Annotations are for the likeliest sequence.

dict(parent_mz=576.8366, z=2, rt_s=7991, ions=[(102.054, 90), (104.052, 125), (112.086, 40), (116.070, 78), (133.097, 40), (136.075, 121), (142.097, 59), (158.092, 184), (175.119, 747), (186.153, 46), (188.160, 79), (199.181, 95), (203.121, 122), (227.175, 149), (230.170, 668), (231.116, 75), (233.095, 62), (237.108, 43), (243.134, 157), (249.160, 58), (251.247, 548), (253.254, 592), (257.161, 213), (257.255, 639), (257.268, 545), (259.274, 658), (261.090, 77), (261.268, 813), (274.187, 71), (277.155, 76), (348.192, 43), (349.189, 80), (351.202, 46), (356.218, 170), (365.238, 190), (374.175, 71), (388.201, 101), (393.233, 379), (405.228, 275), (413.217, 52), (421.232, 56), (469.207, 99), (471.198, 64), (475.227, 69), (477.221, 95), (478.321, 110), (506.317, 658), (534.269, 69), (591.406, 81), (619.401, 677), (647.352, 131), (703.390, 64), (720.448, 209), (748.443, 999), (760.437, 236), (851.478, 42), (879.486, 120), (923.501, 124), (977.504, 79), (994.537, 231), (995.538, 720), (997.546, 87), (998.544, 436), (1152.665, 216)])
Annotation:
  102.054 imm(E)
  104.052 imm(M)
  112.086 imm(R-NH3)
  136.075 imm(Y)
  158.092 y1-NH3
  175.119 y1
  230.170 whole tag
  257.161 y2-NH3
  274.187 y2
  356.218 internal LLE
  365.238 a1
  374.175 internal LEM
  388.201 y3-NH3
  393.233 b1
  405.228 y3
  478.321 a2
  506.317 b2
  534.269 y4
  591.406 a3
  619.401 b3
  647.352 y5
  720.448 a4
  748.443 b4
  760.437 y6
  879.486 b5
  1152.665 prec
Sequence: [+229.1629]-YLLEMVR, probability 99%
Modified residues: a TMT 6/10/11-plex tag on the N-terminus
Formula: C50[13C]4H90N11[15N]O13S
Share of listed intensity explained: 48%
Cleavages seen: 6 of 6
Precursor neutral mass: 1151.659 Da
Order not shown by the fragments: none

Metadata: The sample is from Mytilus galloprovincialis. Sample details: material: oocytes; multiplexed conditions: seawater control, DMSO 1.5 M, ethylene glycol 1.5 M, each cryoprotectant with flash freezing or monitored slow freezing; fraction: 8. For digestion, trypsin was used. MS used: LTQ Orbitrap Elite.